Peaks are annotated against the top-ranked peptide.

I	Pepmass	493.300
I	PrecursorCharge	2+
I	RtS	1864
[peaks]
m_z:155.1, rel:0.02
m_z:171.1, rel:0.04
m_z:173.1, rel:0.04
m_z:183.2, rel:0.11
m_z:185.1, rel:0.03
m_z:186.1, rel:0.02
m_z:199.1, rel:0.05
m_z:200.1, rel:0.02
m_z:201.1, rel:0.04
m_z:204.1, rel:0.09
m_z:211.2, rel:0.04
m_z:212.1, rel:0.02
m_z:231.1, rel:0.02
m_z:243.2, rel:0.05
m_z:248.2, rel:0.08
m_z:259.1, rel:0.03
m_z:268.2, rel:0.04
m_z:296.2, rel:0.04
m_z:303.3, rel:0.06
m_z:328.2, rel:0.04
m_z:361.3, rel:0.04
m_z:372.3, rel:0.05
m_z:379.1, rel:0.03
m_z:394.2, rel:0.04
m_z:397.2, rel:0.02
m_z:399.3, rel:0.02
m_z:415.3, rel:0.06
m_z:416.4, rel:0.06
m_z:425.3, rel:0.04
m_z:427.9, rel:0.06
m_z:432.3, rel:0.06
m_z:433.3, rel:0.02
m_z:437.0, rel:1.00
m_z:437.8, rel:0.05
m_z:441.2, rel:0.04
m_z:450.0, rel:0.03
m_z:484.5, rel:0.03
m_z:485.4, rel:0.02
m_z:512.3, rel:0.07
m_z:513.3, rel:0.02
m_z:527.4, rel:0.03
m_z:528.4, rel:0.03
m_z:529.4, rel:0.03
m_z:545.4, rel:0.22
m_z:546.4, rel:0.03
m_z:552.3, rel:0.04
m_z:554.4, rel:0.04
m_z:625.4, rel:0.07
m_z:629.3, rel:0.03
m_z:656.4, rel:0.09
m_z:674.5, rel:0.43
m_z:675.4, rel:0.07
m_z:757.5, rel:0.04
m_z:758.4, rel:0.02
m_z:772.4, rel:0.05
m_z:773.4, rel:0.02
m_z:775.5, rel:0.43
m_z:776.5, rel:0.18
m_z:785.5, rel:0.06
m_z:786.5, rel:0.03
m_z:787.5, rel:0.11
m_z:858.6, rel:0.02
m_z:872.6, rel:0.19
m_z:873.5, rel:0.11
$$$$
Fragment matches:
ion	m/z
a2	183.2
b2	211.2
y2	248.2
y3	361.3
y4	432.3
y4 isotope	433.3
y8^2+	437.0
y5-H2O	527.4
y5	545.4
y5 isotope	546.4
b5	554.4
b6	625.4
y6-H2O	656.4
y6	674.5
y6 isotope	675.4
y7-H2O	757.5
y7	775.5
y7 isotope	776.5
y8	872.6
y8 isotope	873.5
Plausible peptides: {"LPTEIAITK": "99%"}
Mods: none; Calculated monoisotopic mass: 984.5855 Da; Observed mass: 984.585 Da; Stretches of unproven order: T8-K9

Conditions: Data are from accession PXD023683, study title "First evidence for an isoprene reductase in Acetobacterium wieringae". Sample details: organism: enrichment culture (Acetobacterium wieringae and Comamonas sp.); material: cells; medium: H2/bicarbonate minimal medium; treatment: no isoprene; time: 10 days. Peptides were generated by digestion with trypsin. MS/MS on Orbitrap Fusion Lumos, fragmentation by HCD. Low-resolution MS/MS; allow 0.5 m/z on fragment masses.